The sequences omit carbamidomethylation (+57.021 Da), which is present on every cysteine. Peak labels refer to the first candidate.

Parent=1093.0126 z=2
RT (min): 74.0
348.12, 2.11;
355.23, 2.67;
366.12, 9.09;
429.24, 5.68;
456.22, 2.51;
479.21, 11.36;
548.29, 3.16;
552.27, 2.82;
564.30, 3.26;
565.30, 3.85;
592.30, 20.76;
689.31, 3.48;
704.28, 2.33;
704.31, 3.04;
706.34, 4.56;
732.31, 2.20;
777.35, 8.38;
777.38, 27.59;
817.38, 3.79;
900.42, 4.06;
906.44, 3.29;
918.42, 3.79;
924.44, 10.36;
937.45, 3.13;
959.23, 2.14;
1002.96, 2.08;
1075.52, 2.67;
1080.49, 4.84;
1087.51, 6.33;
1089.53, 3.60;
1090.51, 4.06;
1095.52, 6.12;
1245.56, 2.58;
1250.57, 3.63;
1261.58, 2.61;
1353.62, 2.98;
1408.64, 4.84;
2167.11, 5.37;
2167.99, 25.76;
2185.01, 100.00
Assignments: 2185.01 -> prec | 777.38 -> y6 | 592.30 -> b5 | 479.21 -> b4 | 924.44 -> y7 | 366.12 -> b3 | 1087.51 -> y8 | 1080.49 -> b9-H2O | 1408.64 -> b11 | 706.34 -> b6 | 817.38 -> b7-NH3 | 918.42 -> b8-NH3 | 1250.57 -> y9 | 689.31 -> b6-NH3 | 906.44 -> y7-H2O | 564.30 -> a5 | 552.27 -> y4 | 1261.58 -> b10 | 348.12 -> b3-H2O | 1002.96 -> y16-NH3++
Candidate: YSDLINQTYYFPQEEFK, almost certain, 99%
Modifications: none; Elemental formula: C103H141N21O32; Share of listed intensity explained: 71%; Measured neutral mass: 2184.011 Da

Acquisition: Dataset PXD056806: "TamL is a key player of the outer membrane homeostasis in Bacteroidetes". Origin (species): Flavobacterium johnsoniae. Sample details: medium: CYE medium. Proteins were subjected to digestion with trypsin. The data come from timsTOF Pro.